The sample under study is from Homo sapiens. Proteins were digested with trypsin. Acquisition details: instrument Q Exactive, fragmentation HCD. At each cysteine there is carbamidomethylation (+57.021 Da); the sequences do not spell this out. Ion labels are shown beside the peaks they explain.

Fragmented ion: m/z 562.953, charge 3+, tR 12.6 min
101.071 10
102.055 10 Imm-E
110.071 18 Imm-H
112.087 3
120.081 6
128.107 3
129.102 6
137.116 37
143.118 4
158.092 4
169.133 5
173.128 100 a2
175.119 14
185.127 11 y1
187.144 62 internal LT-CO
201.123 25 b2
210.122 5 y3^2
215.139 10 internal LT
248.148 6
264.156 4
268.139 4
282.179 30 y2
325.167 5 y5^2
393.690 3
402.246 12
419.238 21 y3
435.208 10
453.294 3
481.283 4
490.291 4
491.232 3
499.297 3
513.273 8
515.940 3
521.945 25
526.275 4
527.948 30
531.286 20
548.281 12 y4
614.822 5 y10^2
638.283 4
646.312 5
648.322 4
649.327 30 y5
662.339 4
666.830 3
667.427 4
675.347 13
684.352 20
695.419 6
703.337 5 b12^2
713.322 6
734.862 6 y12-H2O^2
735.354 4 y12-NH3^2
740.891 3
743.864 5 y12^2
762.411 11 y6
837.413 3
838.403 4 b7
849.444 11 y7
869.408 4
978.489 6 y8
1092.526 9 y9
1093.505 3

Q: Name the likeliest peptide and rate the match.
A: {"SLEEK[Label:13C(6)15N(2)]NESLTEHPR[Label:13C(6)15N(4)]": "very high, 99%"}

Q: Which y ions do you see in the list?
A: y1, y2, y3, y4, y5, y6, y7, y8, y9, y10 and y12.